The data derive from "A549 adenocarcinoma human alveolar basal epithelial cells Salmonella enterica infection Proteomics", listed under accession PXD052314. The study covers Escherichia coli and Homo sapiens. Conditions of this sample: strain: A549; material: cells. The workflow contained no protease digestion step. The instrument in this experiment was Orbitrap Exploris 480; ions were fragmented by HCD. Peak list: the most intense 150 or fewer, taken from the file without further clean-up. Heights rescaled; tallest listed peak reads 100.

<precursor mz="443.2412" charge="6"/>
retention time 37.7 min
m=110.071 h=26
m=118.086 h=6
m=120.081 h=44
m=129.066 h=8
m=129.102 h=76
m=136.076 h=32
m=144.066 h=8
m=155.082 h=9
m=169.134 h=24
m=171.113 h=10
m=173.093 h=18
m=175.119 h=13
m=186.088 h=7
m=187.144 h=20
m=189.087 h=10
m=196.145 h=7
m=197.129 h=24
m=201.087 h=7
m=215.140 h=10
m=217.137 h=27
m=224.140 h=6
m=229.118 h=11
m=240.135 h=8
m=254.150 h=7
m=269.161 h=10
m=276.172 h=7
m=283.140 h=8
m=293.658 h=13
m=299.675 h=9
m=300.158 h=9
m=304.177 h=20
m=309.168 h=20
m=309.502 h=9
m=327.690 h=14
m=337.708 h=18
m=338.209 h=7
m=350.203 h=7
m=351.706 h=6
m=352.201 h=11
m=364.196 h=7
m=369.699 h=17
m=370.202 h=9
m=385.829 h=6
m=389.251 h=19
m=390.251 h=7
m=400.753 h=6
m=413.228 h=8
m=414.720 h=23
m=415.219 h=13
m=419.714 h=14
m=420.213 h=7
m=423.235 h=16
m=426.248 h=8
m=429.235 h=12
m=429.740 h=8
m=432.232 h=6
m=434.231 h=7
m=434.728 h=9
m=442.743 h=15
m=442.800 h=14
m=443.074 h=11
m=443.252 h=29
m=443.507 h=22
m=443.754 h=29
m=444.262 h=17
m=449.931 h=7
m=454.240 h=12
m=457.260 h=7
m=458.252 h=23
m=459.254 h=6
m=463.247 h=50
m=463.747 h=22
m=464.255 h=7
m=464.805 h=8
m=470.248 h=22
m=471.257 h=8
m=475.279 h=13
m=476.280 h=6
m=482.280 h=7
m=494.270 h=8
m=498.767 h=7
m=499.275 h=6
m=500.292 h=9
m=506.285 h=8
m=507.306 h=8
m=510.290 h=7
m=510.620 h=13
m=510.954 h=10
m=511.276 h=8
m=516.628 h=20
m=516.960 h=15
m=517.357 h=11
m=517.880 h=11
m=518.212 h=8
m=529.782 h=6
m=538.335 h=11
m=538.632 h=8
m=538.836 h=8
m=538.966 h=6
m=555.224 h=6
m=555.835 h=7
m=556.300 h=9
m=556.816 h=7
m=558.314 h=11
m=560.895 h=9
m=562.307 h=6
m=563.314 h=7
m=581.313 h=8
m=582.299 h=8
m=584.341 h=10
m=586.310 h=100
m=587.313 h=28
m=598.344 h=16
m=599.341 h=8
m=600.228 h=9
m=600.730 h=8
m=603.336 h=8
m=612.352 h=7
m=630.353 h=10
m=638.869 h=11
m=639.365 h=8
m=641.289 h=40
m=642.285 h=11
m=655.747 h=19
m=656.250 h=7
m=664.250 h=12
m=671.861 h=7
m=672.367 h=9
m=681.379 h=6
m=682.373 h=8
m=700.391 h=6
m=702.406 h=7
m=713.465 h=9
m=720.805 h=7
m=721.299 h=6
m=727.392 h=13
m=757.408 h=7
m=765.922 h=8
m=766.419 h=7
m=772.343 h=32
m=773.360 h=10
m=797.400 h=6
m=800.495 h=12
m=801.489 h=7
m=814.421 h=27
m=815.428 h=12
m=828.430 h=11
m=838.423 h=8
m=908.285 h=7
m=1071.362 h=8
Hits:
* DTNDRFLRKITIGQAPTEKGHTR - 0.99
Chemical formula: C113H188N38O36
Monoisotopic mass: 2653.4048 Da
Precursor error: -0.5 ppm
Intensity explained: 21%
Backbone bonds with an ion: 12 of 22
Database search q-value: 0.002
Source protein: C-1-tetrahydrofolate synthase, cytoplasmic (MTHFD1, P11586)
Precursor neutral mass: 2653.404 Da
Peak assignments: 463.25 -> y8++, 120.08 -> imm. F, 110.07 -> imm. H, 414.72 -> y7++, 470.25 -> y4+, 463.75 -> y8++ 13C, 309.17 -> y8+++, 598.34 -> y5+, 727.39 -> y6+, 175.12 -> y1+, 415.22 -> y7++ 13C, 454.24 -> y8-H2O++, 828.43 -> y7+, 189.09 -> a2+, 630.35 -> b10++, 672.37 -> b11-NH3++, 309.50 -> y8+++ 13C, 299.68 -> y5++, 765.92 -> b13++, 581.31 -> y5-NH3+, 582.30 -> y11-H2O++, 413.23 -> y3+, 276.17 -> y2+, 364.20 -> y6++, 766.42 -> b13++ 13C, 671.86 -> b11-H2O++, 498.77 -> y9++, 757.41 -> b13-NH3++, 432.23 -> y12+++